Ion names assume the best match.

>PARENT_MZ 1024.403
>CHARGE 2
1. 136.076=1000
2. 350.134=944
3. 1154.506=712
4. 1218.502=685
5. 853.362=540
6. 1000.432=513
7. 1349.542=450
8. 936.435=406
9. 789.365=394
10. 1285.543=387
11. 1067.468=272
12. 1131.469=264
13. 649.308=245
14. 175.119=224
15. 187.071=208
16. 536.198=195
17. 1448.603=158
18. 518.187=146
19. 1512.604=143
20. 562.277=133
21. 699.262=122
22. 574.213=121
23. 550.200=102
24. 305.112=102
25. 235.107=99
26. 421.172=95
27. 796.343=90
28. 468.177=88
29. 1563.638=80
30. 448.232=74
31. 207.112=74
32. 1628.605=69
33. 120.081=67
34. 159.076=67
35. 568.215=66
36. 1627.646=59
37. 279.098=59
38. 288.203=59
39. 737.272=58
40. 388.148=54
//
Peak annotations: 120.081 is immonium F, 136.076 is immonium Y, 159.076 is a2, 175.119 is y1, 187.071 is b2, 207.112 is int(YA-CO), 235.107 is int(YA), 279.098 is int(DY), 288.203 is y2, 350.134 is b3, 421.172 is b4, 448.232 is y3, 518.187 is b5-H2O, 536.198 is b5, 562.277 is y4, 649.308 is y5, 699.262 is b6, 789.365 is y7-CH4SO, 796.343 is y6, 853.362 is y7, 936.435 is y8-CH4SO, 1000.432 is y8, 1067.468 is y9-CH4SO, 1131.469 is y9, 1154.506 is y10-CH4SO, 1218.502 is y10, 1285.543 is y11-CH4SO, 1349.542 is y11, 1448.603 is y12-CH4SO, 1512.604 is y12, 1563.638 is y13-CH4SO, 1627.646 is y13
Best hit: GEYADYMSMFGM[Oxidation]SNC[Carbamidomethyl]IR (confidence 99%)
Modified residues: oxidation on M12 and carbamidomethylation on C15
Molecular formula: C85H126N22O29S4
Backbone bonds with an ion: 15 of 16

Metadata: The analysed material came from Danio rerio. The sample: material: larval heads. Digest: trypsin. Spectra from Q Exactive. Fragment m/z values are singly charged equivalents where a charge could be assigned, and as recorded otherwise.